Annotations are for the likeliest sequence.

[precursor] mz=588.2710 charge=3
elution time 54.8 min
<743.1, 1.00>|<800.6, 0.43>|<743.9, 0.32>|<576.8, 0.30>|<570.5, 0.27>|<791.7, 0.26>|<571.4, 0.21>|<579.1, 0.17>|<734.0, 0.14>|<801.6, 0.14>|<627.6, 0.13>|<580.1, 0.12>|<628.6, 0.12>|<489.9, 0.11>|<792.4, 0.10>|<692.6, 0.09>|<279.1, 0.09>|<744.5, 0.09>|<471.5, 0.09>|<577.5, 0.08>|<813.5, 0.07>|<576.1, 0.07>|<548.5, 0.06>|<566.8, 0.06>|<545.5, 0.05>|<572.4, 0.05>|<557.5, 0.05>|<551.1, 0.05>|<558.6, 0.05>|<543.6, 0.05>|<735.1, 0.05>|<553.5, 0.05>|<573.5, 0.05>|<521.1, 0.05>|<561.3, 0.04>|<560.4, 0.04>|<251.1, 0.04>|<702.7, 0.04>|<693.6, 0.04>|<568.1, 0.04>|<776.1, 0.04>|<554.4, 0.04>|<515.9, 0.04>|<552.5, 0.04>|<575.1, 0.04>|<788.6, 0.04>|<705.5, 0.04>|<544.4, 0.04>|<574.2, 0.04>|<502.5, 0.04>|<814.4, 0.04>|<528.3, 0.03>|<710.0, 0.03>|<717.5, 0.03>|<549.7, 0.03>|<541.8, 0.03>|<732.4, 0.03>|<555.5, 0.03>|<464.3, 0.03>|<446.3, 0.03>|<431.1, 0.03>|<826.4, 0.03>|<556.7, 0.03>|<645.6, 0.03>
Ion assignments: 464.3 = y4, 813.5 = y7 +DAY, 471.5 = y8++ +K, 570.5 = y10++ +VV, 692.6 = y12++ +ED, 743.1 = y13++ +T, 800.6 = y14++ +D, 279.1 = b2 +YD, 734.0 = y13-H2O++, 814.4 = y7 iso1
Shortlist: {"YDTEDVVKDAYESTK": "high, 99%"}
PTMs: none; Formula: C76H115N17O31; Bond coverage: 7 of 14; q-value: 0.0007; Precursor neutral mass: 1761.791 Da

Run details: The sample derives from Clostridioides difficile 050-P50-2011. Digested with trypsin. For these measurements the instrument was LTQ Orbitrap Elite and fragmentation was done by CID. Fragments were measured at unit resolution, so match them within 0.5 m/z.